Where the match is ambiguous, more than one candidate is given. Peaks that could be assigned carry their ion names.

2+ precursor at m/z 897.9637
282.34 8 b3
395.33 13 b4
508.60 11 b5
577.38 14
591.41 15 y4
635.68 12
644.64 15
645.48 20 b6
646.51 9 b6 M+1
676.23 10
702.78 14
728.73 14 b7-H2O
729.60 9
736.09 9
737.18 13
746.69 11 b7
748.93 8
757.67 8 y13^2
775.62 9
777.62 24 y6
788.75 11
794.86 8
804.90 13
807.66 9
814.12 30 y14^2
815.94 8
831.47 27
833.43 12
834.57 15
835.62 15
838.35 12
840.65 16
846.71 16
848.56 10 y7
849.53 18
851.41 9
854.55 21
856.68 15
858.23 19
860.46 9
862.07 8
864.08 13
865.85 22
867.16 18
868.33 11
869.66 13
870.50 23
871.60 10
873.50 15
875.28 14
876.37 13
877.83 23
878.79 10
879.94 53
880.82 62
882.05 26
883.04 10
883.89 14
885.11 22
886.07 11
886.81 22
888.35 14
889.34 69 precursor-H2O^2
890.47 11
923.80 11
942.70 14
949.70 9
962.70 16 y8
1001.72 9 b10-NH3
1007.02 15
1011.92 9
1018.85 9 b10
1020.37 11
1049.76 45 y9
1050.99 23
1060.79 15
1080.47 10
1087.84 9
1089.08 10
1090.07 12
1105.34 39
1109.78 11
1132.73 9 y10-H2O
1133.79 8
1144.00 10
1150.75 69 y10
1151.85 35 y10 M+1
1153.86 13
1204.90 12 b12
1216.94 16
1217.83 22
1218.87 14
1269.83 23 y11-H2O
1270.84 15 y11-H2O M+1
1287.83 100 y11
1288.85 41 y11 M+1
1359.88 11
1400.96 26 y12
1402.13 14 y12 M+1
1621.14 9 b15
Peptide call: PAILLHTSNAGETWER (99%)
Mods: none | Elemental formula: C79H123N23O25 | Monoisotopic mass: 1793.9060 Da | Precursor error: +3.8 ppm | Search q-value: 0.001 | Residues whose order the peaks leave open: P1-A2, G11-E12, T13-E15

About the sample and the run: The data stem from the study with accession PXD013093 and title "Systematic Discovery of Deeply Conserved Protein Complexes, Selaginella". Sample origin: Selaginella moellendorffii. Cleaved with trypsin. Instrument used: Orbitrap Fusion Lumos. MS2 resolution: low (0.5 m/z tolerance).